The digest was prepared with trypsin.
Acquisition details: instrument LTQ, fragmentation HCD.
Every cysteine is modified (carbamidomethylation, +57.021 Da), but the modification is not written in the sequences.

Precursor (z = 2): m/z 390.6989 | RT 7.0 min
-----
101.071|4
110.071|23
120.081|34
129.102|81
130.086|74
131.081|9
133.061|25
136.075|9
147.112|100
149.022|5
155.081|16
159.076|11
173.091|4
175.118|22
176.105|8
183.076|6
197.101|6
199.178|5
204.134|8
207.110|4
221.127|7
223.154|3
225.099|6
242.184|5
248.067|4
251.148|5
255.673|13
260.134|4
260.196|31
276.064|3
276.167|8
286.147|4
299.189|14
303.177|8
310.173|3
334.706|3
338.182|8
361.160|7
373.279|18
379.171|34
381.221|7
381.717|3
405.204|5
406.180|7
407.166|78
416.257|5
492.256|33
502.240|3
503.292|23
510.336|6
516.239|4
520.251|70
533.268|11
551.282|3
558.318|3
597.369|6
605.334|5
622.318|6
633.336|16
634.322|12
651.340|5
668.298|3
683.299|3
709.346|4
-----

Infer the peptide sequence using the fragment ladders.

Precursor neutral mass is 779.383 Da (m/z 390.6989, charge state 2+).

The y ladder begins at 19.018 (water plus a proton) and is read from the C-terminus:
y1 147.112: +128.094 = K
y2 204.134: +57.022 = G
y(n) 551.282: +347.148 = unidentified residues
y(n) 622.318: +71.036 = A
y(n) 709.346: +87.028 = S
Last y ion to whole peptide (MH+): 71.04 = A

Combined: ASA(347.148 Da)GK. These steps give only the mass of each gap.

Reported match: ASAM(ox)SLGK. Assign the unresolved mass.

M(ox)SL accounts for the 347.148 gap (calc. 347.151).
Total: 779.385 Da calculated, 779.383 Da from the precursor.

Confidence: firm, 99%
What each peak is: y1 +K = 147.112 | y2 +G = 204.134 | y5 +M(ox)SL = 551.282 | y6 +A = 622.318 | y7 +S = 709.346 | b2 +AS = 159.076 | y1-H2O = 129.102 | y1-NH3 = 130.086 | y5-H2O = 533.268 | y6-CH4SO = 558.318 | a2 = 131.081